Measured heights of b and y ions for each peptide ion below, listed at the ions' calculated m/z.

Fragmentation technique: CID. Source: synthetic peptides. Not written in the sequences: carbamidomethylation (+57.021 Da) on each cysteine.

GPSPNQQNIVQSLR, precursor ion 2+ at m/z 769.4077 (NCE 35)
242.114	4	b3
288.203	17	y2
339.166	5	b4
375.235	81	y3
415.248	6	y7++
453.209	12	b5
479.277	2	y8++
503.294	172	y4
543.307	21	y9++
581.268	19	b6
600.328	17	y10++
602.362	251	y5
648.855	999	y11++
692.371	184	y12++
709.326	17	b7
715.446	82	y6
740.897	25	y13++
823.369	13	b8
829.489	169	y7
936.453	28	b9
957.548	139	y8
1035.522	55	b10
1085.606	107	y9
1163.580	32	b11
1199.649	32	y10
1250.612	7	b12
1296.702	62	y11
1363.696	68	b13
1383.734	40	y12

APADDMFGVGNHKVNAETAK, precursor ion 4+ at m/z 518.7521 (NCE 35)
147.113	2	y1
169.097	69	b2
218.150	5	y2
240.134	30	b3
260.142	5	y5++
287.499	4	y8+++
319.198	23	y3
333.186	14	y9+++
355.161	31	b4
366.698	23	y7++
371.200	19	y10+++
390.207	165	y11+++
423.230	109	y12+++
430.745	38	y8++
447.540	10	b13+++
448.240	17	y4
470.188	82	b5
480.563	46	b14+++
491.260	268	y14+++
499.275	95	y9++
518.577	1	b15+++
519.277	1	y5
534.940	124	y15+++
542.256	6	b16+++
556.296	115	y10++
584.807	492	y11++
585.270	439	b17+++
601.229	211	b6
618.953	42	b18+++
633.320	86	y6
634.341	215	y12++
635.304	999	y18+++
642.632	48	b19+++
662.852	541	y13++
667.655	497	y19+++
670.806	21	b13++
720.340	25	b14++
732.389	35	y7
736.386	312	y14++
748.297	37	b7
777.362	12	b15++
801.906	44	y15++
805.319	147	b8
859.420	77	y16++
860.484	34	y8
877.402	8	b17++
904.387	14	b9
916.933	14	y17++
927.926	2	b18++
961.408	5	b10
963.444	1	b19++
997.543	2	y9
1075.451	1	b11
1111.585	1	y10
1439.674	1	b14

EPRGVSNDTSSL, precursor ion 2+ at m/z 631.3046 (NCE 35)
219.134	623	y2
227.103	4	b2
306.166	301	y3
383.204	83	b3
407.214	158	y4
428.201	8	b8++
440.225	5	b4
518.257	114	y10++
522.241	313	y5
522.241	313	b10++
539.294	999	b5
565.757	540	b11++
566.783	288	y11++
636.284	17	y6
723.316	383	y7
740.369	73	b7
855.396	229	b8
879.405	95	y9
956.443	214	b9
1043.475	182	b10
1130.507	12	b11
1132.559	197	y11